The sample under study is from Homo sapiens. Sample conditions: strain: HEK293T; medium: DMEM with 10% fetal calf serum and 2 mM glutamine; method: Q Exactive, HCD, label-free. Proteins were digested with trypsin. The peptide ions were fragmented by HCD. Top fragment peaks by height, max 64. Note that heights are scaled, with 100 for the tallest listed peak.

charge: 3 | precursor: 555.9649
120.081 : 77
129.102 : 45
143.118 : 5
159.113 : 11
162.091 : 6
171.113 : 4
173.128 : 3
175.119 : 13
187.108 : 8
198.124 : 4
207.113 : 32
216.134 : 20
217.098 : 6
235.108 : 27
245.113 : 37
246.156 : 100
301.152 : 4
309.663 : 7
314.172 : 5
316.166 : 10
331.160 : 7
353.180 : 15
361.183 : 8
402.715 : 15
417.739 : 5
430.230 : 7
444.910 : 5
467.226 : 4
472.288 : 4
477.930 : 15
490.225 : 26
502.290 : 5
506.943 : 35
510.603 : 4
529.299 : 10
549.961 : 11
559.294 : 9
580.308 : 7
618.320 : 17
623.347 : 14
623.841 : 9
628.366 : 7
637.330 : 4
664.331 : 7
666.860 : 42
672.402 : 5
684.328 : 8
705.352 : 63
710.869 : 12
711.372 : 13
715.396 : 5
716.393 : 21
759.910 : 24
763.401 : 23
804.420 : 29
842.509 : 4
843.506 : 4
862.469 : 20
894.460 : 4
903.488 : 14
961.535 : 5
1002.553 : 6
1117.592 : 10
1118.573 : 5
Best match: FSVSKDVVVSKEDAR [very high]
Modified residues: none | Elemental formula: C72H120N20O25 | Calculated mass: 1664.8733 Da | Precursor mass error: -0.3 ppm | Cleavages seen: 14 of 14 | Source protein: Transcription factor E4F1 (E4F1, Q66K89) | Observed mass: 1664.873 Da | Stretches of unproven order: none
Fragment assignments:
mz,ion
175.119,y1
246.156,y2
361.183,y3
490.225,y4
618.320,y5
309.663,y5++
705.352,y6
353.180,y6++
804.420,y7
402.715,y7++
903.488,y8
1002.553,y9
1117.592,y10
559.294,y10++
623.347,y11++
666.860,y12++
444.910,y12+++
716.393,y13++
477.930,y13+++
759.910,y14++
506.943,y14+++
235.108,b2
664.331,b6
763.401,b7
862.469,b8
961.535,b9
710.869,b13++
301.152,y5-NH3++
217.098,b2-H2O
316.166,b3-H2O
207.113,a2
549.961,parent-H2O+++
159.113,int SV-CO
187.108,int SV
198.124,int SK-H2O
216.134,int SK
314.172,int DVV
331.160,int SKD
430.230,int VSKD
120.081,imm. F
711.372,b13++ 13C